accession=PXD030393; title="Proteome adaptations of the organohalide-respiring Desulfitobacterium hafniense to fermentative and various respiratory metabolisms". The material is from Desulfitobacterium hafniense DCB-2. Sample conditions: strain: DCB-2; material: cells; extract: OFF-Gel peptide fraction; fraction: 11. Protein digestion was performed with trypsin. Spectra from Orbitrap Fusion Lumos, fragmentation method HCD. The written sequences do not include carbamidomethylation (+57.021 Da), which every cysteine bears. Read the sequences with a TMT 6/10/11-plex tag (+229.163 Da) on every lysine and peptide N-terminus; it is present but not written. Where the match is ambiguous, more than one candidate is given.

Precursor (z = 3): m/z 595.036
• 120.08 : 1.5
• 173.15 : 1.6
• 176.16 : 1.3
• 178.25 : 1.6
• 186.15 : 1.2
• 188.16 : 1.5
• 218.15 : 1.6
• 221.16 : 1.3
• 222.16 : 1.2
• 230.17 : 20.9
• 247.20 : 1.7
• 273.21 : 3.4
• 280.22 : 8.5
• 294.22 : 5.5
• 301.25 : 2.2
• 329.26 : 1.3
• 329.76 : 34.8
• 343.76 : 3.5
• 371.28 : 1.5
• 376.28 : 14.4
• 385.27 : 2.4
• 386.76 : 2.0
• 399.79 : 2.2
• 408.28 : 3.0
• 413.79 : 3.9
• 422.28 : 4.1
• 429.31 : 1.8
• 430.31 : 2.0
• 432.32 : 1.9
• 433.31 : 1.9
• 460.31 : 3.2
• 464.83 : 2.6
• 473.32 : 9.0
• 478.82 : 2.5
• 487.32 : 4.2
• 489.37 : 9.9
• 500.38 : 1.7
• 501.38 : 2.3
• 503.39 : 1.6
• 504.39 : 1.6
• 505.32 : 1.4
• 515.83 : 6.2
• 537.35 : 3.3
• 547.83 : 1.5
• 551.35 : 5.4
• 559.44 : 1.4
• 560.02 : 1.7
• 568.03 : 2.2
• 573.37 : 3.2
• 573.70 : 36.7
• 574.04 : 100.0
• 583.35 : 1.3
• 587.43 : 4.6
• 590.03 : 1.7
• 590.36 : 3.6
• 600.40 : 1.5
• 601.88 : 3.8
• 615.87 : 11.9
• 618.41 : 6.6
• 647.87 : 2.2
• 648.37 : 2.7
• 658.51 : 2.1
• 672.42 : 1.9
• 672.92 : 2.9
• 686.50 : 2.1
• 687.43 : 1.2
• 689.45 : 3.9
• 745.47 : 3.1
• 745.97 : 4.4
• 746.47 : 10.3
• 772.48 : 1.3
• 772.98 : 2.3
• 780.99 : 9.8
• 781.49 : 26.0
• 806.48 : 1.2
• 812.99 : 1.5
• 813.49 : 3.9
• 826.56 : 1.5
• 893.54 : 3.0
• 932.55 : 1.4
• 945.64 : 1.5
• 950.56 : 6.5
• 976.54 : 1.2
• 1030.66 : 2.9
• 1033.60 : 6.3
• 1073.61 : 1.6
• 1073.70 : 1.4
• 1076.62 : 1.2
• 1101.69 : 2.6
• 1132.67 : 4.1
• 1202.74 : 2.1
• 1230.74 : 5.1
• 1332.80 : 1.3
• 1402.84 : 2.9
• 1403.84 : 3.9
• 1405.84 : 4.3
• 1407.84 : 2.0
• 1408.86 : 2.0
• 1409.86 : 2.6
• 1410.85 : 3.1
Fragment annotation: 120.08 [F immonium], 230.17 [whole tag], 294.22 [b1++], 343.76 [b2++], 376.28 [y1], 489.37 [y2], 547.83 [b6++], 559.44 [a1], 573.70 [prec-CH4SO+++], 583.35 [b7++], 587.43 [b1], 600.40 [y3-H2O], 618.41 [y3], 647.87 [b8++], 648.37 [b8++ 13C], 658.51 [a2], 672.42 [y4-NH3], 686.50 [b2], 689.45 [y4], 746.47 [y5], 826.56 [b4-CH4SO], 893.54 [y6], 932.55 [y7-H2O], 950.56 [y7], 1030.66 [b6-CH4SO], 1033.60 [y8-CH4SO], 1101.69 [b7-CH4SO], 1132.67 [y9-CH4SO], 1230.74 [b8-CH4SO]
Peptide matches:
* KVM[Oxidation]GFGAEIK (almost certain)
Formula: C73[13C]12H142N15[15N]3O20S | Theoretical neutral mass: 1782.0682 Da | Cleavages seen: 9 of 9 | Species: Desulfitobacterium hafniense